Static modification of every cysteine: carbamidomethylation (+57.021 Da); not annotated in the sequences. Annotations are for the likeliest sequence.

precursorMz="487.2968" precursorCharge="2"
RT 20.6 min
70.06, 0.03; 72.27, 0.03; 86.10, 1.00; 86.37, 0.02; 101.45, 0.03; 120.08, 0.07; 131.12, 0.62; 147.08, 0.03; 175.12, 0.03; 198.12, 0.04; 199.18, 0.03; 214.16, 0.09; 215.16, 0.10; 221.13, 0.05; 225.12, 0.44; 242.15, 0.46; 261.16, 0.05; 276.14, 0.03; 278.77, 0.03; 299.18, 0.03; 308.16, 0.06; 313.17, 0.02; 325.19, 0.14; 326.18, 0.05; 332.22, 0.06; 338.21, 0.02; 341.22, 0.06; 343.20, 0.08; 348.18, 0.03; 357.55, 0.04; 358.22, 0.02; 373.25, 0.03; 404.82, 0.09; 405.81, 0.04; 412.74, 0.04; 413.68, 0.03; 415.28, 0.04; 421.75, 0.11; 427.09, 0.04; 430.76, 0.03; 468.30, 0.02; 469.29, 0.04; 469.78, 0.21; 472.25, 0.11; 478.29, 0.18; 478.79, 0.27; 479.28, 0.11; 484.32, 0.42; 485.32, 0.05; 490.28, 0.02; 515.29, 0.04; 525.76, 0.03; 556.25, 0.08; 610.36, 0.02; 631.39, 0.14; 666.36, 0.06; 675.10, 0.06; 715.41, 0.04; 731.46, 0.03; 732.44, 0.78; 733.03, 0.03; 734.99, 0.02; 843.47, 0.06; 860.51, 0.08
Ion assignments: 175.12 is y1, 484.32 is y4, 631.39 is y5, 732.44 is y6, 860.51 is y7, 430.76 is y7²⁺, 242.15 is b2, 343.20 is b3, 490.28 is b4, 715.41 is y6-NH3, 843.47 is y7-NH3, 421.75 is y7-H2O²⁺, 225.12 is b2-NH3, 325.19 is b3-H2O, 326.18 is b3-NH3, 472.25 is b4-H2O, 214.16 is a2, 478.29 is precursor-H2O²⁺, 478.79 is precursor-NH3²⁺, 70.06 is immonium P, 86.10 is immonium L/I, 120.08 is immonium F
Ranking: {"LQTFPLVR": "99%"}
Precursor mass error: +3.5 ppm | Bond coverage: 5 of 7 | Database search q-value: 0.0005 | Observed mass: 972.579 Da

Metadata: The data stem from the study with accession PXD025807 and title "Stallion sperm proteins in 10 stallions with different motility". Biological source: Equus caballus. Recorded for this sample: material: spermatozoa; method: reversed-phase UHPLC, positive ESI, Q-TOF, auto MS/MS, label-free. The digesting enzyme was trypsin. Acquired with CID fragmentation.